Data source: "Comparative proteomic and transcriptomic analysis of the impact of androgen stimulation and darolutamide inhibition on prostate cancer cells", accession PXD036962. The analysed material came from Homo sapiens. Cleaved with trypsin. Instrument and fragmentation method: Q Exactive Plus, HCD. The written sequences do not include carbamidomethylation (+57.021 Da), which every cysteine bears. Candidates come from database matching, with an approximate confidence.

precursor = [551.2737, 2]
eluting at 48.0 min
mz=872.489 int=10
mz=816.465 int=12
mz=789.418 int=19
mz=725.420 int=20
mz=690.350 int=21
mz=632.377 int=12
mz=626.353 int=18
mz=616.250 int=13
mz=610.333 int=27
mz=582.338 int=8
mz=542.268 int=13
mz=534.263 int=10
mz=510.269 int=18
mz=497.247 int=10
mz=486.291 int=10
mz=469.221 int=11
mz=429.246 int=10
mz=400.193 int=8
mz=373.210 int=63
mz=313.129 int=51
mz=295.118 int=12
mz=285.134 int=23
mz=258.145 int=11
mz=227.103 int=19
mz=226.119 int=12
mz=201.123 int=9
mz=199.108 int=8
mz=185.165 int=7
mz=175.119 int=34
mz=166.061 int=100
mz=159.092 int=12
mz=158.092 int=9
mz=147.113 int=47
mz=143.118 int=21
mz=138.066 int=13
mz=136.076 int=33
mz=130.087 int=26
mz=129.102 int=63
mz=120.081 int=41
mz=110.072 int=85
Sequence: [Formyl]-HFVGM[Oxidation]LPEK 90%
Modifications: formylation on the N-terminus and oxidation on M5
Molecular formula: C50H76N12O14S
Precursor error: +0.3 ppm
Intensity explained: 73%
Cleavages seen: 7 of 8
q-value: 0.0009
Taxon: Homo sapiens
Measured neutral mass: 1100.533 Da
Fragment assignments:
110.072	Imm-H
120.081	Imm-F
129.102	y1-H2O
130.087	y1-NH3
138.066	a1
147.113	y1
166.061	b1
199.108	int(PE-CO)
227.103	int(PE)
258.145	y2-H2O
285.134	a2
295.118	b2-H2O
313.129	b2
373.210	y3
469.221	b4
486.291	y4
542.268	parent-H2O^2
616.250	b5
626.353	y6-CH4SO
690.350	y6
725.420	y7-CH4SO
789.418	y7
872.489	y8-CH4SO